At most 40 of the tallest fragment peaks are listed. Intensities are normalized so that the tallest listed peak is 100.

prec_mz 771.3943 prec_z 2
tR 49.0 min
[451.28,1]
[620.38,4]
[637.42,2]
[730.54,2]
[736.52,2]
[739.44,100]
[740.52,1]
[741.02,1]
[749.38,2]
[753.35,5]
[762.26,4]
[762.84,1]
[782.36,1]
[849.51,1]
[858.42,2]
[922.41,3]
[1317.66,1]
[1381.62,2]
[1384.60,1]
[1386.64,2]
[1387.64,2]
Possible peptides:
  [TMTpro]-SLDEM[Oxidation]VAATER (0.60)
Measured neutral mass: 1540.774 Da
Identified fragments: 620.38 b3, 762.26 prec-H2O++, 922.41 y8

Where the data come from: The material is from Streptomyces formicae. The sample: material: whole-cell biomass; medium: SFM agar; time: 5 days growth. Digestion was done with trypsin. These are CID spectra acquired on Orbitrap Eclipse. Expect fragment mass errors of up to 0.5 m/z.